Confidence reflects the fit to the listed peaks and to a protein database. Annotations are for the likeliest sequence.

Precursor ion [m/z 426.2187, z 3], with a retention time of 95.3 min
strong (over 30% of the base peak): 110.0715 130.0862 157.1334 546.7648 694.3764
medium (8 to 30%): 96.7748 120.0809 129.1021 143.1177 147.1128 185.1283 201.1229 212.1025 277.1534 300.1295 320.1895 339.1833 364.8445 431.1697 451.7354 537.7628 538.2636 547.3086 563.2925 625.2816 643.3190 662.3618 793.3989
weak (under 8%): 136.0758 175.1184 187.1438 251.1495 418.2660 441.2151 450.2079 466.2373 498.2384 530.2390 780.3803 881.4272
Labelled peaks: 300.1295 y(3), 431.1697 y(4), 530.2390 y(5), 643.3190 y(6), 780.3803 y(7), 881.4272 y(8), 441.2151 y(8)²⁺, 498.2384 y(9)²⁺, 546.7648 y(10)²⁺, 364.8445 y(10)³⁺, 185.1283 b(2), 537.7628 y(10)-H2O²⁺, 157.1334 a(2), 212.1025 int(PN), 251.1495 int(HL), 450.2079 int(PNTH), 466.2373 int(NTHL), 563.2925 int(PNTHL), 662.3618 int(PNTHLV), 110.0715 Imm-H, 538.2636 y(10)-H2O²⁺ isotope
Peptide call: AIPNTHLVMHGS (firm, 99%)
Formula: C55H89N17O16S | Monoisotopic mass: 1275.6394 Da | Backbone bonds with an ion: 8 of 11 | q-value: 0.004 | Observed mass: 1275.634 Da

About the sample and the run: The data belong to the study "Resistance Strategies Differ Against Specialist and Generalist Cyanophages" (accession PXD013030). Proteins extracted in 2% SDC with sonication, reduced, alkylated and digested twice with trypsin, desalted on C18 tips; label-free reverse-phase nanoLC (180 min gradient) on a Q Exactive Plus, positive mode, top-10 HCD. Sample details: organism: Synechococcus; treatment: cyanophage infection. Protein digestion was performed with trypsin. The fragments were produced by HCD.